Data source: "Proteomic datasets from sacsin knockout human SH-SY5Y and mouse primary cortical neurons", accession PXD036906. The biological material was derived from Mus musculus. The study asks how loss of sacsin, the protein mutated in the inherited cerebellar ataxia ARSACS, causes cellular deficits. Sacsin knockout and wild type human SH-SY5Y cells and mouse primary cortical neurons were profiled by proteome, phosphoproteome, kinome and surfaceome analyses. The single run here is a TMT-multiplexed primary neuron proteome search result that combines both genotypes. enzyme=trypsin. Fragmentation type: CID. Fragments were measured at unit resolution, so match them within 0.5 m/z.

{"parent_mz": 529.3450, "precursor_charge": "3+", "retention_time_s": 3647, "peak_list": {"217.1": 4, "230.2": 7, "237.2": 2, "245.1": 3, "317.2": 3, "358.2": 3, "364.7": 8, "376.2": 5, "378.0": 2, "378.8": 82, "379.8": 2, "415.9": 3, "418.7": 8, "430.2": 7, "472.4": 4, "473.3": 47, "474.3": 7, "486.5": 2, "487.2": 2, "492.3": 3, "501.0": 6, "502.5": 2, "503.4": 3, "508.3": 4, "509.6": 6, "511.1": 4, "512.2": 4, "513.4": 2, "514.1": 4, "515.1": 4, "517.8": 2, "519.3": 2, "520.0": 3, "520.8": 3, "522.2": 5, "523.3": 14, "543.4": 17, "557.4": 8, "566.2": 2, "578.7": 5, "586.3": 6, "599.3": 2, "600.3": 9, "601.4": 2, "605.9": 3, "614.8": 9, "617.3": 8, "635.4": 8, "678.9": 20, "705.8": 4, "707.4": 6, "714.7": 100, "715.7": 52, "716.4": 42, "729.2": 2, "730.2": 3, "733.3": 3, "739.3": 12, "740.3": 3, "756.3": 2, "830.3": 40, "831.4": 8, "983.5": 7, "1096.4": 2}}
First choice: (tmt)-SLLGRPFLPK(tmt) (confidence 99%)
Modifications: a TMT 6/10/11-plex tag on the N-terminus and a TMT 6/10/11-plex tag on K10
Share of listed intensity explained: 45%
Cleavages seen: 8 of 9
Measured neutral mass: 1585.013 Da
Fragment assignments:
ion	m/z
y2++	237.2
b1	317.2
y1	376.2
b5++	378.8
y5++	415.9
b6-NH3++ or b6-H2O++	418.7
b2	430.2
y2	473.3
y2 isotope	474.3
y7++	522.2
p-H2O+++	523.3
b3	543.4
b8++	557.4
y8++	578.7
y3	586.3
b4	600.3
b4 isotope	601.4
b9++	605.9
y9++	635.4
y5	830.3
y5 isotope	831.4
b7-NH3	983.5